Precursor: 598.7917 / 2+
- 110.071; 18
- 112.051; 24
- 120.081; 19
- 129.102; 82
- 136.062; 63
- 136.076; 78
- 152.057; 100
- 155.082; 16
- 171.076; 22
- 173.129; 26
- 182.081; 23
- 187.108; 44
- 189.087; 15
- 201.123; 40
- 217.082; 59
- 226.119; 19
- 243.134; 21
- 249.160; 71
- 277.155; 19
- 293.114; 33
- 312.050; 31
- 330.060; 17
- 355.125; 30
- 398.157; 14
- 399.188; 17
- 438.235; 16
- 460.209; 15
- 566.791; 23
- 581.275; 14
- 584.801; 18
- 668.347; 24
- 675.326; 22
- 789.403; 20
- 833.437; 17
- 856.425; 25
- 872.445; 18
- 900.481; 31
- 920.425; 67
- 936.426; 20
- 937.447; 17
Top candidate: YLNRQNM[+15.9949]EL, probability 0.90
Matched intensity: 29% | Bond coverage: 3 of 8 | Source protein: Progesterone-induced-blocking factor 1 (PIBF1, Q8WXW3) | Position in protein: 322-330 | Species: Homo sapiens | Order taken from the database: Y1-L2, N3-N6, E8-L9
Assigned peaks:
920.425  y7
277.155  b2 +YL
789.403  b6
936.426  b7 +M[+15.9949]
243.134  y2-H2O
856.425  y7-CH4SO
460.209  b7-NH3²⁺
249.160  a2
566.791  parent-CH4SO²⁺
136.076  Y immonium

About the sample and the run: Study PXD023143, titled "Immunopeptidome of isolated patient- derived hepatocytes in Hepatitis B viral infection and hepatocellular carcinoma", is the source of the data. The sample is from Homo sapiens. Sample details: extract: HLA-I bound peptides (immunoprecipitation). Data were acquired on peptides that had not been treated with a protease. Note that the data were acquired on Orbitrap Fusion Lumos with HCD fragmentation.